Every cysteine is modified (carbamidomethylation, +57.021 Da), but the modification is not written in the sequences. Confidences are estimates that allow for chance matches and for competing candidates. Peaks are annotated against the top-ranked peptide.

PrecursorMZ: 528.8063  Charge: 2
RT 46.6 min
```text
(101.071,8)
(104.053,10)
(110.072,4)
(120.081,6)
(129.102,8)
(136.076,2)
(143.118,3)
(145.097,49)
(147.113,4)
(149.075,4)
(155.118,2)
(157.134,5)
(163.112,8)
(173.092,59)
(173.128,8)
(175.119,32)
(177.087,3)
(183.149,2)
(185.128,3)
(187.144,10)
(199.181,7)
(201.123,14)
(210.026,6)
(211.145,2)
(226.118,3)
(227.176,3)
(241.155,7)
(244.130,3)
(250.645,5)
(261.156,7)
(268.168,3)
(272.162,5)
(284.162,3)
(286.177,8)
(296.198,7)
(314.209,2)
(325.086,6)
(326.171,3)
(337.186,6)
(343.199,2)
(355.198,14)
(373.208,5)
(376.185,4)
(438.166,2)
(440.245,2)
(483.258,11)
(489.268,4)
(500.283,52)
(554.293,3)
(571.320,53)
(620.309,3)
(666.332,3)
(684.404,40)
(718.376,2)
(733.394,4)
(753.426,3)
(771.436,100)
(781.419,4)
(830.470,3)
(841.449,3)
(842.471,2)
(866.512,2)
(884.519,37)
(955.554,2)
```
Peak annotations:
  175.119 y1
  500.283 y4
  571.320 y5
  684.404 y6
  771.436 y7
  884.519 y8
  955.554 y9
  173.092 b2
  286.177 b3
  373.208 b4
  483.258 y4-NH3
  554.293 y5-NH3
  753.426 y7-H2O
  866.512 y8-H2O
  268.168 b3-H2O
  355.198 b4-H2O
  145.097 a2
  157.134 int AL-CO
  173.128 int LS-CO
  183.149 int PL-CO
  185.128 int AL
  201.123 int LS
  211.145 int PL
  272.162 int ALS
  296.198 int LSL-H2O
  314.209 int LSL
  326.171 int PLD
Ranking: {"TALSLAPLDR": 0.99}
Formula: C46H81N13O15 | Theoretical neutral mass: 1055.5975 Da | Mass error: +0.5 ppm | Intensity explained: 76% | Bond coverage: 7 of 9 | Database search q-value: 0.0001 | Measured neutral mass: 1055.598 Da | Order not shown by the fragments: P7-D9

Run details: The proteins were cleaved with trypsin. MS2 spectra: HCD, acquired on Q Exactive.